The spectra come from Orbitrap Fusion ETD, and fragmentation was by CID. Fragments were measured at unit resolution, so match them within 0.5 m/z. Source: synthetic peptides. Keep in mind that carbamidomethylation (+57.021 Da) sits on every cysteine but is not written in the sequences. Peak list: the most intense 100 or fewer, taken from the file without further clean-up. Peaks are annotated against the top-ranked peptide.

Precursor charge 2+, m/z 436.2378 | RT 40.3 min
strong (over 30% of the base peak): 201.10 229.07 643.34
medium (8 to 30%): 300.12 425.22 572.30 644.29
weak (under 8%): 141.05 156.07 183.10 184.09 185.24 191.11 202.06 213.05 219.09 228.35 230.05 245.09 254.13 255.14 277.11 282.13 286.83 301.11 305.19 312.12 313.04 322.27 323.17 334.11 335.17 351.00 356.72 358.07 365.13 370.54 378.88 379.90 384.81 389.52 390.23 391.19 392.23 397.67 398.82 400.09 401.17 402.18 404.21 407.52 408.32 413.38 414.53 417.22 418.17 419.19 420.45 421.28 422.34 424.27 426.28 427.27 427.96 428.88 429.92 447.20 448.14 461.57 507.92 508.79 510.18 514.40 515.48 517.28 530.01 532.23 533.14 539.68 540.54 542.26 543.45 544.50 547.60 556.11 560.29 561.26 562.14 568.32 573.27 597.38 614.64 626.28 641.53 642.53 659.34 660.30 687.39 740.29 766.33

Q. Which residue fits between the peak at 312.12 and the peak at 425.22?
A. Gap 113.10: leucine or isoleucine (L/I), residue mass 113.08.

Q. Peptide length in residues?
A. 8 residues in total.

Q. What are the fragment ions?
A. 213.05: y2, 312.12: y3, 425.22: y4, 572.30: y5, 643.34: y6, 229.07: b2, 300.12: b3, 447.20: b4, 560.29: b5, 659.34: b6, 398.82: b7 2+, 201.10: a2, 419.19: a4, 427.27: prec-H2O 2+, 426.28: y4 M+1, 448.14: b4 M+1, 561.26: b5 M+1, 573.27: y5 M+1, 644.29: y6 M+1, 660.30: b6 M+1

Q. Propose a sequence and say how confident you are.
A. DIAFIVHG
Certainty: confident